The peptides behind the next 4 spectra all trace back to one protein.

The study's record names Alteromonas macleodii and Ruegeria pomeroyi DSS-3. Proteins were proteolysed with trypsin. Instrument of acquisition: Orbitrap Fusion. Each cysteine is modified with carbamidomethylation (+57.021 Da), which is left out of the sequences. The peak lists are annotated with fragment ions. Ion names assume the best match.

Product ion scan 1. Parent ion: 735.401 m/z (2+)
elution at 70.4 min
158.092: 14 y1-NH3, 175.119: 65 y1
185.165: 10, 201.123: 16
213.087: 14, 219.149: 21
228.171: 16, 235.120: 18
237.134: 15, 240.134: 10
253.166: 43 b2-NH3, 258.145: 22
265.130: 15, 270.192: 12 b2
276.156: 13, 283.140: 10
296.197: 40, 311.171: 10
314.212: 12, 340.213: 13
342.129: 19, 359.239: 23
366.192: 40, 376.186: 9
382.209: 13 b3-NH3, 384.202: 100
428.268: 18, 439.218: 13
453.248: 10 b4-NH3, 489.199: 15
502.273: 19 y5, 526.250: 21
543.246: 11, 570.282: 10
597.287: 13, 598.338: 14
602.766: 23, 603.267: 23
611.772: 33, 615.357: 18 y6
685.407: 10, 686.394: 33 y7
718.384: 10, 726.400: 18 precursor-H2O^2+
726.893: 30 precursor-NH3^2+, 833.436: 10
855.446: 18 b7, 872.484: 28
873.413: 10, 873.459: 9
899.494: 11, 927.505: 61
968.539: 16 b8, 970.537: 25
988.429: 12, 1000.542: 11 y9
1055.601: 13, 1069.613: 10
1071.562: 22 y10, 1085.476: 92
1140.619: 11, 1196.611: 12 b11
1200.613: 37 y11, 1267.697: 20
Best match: LREAQWALGNGVR (99%)
Probably mixed in: FVHPDEFASYEK, charge 2, m/z 734.84; its peaks: y2 at 276.156, b3 at 384.202, y3 at 439.218, y4 at 526.250, y5 at 597.287, y8 at 988.429, y9 at 1085.476

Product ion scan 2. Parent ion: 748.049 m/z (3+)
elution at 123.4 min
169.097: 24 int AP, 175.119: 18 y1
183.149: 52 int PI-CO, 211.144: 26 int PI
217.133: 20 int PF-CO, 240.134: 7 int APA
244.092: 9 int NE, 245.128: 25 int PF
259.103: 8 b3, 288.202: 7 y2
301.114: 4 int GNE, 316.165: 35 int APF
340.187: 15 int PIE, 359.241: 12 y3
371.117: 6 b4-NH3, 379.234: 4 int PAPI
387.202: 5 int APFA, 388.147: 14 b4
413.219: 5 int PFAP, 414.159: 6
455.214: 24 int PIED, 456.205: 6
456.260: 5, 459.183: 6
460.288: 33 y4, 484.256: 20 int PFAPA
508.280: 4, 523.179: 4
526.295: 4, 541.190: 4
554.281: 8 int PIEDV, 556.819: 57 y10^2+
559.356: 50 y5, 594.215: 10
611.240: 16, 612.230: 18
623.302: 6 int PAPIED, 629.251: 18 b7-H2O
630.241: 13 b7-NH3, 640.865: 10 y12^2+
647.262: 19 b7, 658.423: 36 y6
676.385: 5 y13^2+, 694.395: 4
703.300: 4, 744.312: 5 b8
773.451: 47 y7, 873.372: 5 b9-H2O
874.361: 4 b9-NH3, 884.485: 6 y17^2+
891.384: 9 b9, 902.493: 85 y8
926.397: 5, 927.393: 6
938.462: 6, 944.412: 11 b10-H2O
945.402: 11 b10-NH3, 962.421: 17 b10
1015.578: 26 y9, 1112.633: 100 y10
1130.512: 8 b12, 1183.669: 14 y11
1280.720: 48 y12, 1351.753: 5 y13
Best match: SGNESTAPFAPAPIEDVVTAIR (99%)

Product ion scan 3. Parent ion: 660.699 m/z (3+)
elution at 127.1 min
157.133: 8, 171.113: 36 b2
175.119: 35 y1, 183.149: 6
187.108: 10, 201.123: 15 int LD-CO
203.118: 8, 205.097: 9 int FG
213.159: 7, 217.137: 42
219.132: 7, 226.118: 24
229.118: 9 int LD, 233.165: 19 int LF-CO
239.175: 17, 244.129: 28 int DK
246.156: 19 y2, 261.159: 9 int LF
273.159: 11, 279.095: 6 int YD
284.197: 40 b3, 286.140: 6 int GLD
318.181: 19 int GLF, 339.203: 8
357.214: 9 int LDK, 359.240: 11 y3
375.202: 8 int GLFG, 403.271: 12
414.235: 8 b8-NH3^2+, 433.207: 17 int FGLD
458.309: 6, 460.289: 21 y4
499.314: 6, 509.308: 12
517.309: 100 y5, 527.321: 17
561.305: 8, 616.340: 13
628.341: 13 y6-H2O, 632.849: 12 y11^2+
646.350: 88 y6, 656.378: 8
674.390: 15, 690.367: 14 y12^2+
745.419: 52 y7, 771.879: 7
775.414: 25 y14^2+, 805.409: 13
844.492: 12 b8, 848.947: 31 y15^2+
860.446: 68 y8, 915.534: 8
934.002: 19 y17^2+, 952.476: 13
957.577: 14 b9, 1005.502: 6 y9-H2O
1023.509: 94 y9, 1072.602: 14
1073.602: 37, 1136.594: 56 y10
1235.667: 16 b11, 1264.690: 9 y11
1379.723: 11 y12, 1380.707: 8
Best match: LGLFGLDKLYDVEGTIAR (99%)

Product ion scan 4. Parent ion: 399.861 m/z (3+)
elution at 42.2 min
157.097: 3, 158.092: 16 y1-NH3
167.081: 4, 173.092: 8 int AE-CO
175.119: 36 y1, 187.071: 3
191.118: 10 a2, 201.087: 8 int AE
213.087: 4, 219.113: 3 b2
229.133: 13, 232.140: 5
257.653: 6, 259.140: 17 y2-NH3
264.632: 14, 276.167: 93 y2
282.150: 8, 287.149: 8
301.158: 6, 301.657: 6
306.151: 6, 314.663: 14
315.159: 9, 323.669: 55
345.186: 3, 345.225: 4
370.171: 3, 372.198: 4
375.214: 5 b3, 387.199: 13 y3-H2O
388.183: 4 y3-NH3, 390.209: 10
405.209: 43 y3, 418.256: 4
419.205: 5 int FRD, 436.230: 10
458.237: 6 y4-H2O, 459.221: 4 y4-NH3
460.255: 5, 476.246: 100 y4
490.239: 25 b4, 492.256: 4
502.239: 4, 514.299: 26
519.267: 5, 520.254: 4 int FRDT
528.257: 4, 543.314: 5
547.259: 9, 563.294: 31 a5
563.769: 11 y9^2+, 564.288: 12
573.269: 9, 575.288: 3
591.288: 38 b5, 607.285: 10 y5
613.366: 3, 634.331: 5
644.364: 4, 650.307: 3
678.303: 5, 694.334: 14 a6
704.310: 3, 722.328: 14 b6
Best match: AFRDTMAETR (99%)

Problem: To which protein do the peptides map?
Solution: Aminotransferase family protein (SPO1370, Q5LTP3, Ruegeria pomeroyi).

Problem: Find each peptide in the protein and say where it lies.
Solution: SGNESTAPFAPAPIEDVVTAIR (109-130), AFRDTMAETR (258-267), LREAQWALGNGVR (274-286), LGLFGLDKLYDVEGTIAR (349-366).

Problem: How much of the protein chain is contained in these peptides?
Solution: That is 63 of 375 residues, so 17%.